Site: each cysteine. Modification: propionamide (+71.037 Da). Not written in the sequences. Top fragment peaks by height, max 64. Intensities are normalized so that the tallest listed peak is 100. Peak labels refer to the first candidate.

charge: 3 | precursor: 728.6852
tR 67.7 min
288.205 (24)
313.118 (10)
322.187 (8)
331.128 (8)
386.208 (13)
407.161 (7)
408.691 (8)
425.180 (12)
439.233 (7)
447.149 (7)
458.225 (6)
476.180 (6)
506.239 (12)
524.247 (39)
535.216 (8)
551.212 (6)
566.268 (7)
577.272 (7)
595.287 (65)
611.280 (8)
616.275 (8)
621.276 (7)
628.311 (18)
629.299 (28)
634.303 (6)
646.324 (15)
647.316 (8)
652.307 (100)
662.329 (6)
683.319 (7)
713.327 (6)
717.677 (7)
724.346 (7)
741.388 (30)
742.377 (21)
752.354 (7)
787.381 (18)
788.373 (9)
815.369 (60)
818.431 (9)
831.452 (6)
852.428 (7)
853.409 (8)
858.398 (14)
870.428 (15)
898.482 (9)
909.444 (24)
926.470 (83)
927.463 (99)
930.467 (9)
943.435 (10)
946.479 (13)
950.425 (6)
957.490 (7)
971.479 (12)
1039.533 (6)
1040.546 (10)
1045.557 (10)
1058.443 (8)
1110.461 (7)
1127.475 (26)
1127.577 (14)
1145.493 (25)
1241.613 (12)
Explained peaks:
288.205,y2
628.311,y5
741.388,y6
926.470,y8
1241.613,y11
425.180,b4
524.247,b5
595.287,b6
652.307,b7
815.369,b8
943.435,b9
1058.443,b10
1145.493,b11
611.280,y5-NH3
852.428,y7-NH3
909.444,y8-NH3
971.479,y18-H2O^2+
407.161,b4-H2O
506.239,b5-H2O
577.272,b6-H2O
634.303,b7-H2O
1127.475,b11-H2O
621.276,b12-NH3^2+
713.327,b14-H2O^2+
313.118,int QDS-H2O
331.128,int QDS
386.208,int SIGQ
Assignment: HSAEVAGYQDSIGQLEND(-h2o)LR (0.45) or HSAEVAGYQDSIGQLE(-h2o)NDLR (0.40)
The peaks do not settle the modification site.
Neutral mass: 2183.034 Da

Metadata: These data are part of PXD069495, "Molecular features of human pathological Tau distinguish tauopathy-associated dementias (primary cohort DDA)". Source species: Homo sapiens. Conditions of this sample: material: cerebral cortex; clinical group: Alzheimer disease; extract: sarkosyl-insoluble fraction. enzyme=trypsin. Spectra from timsTOF Pro.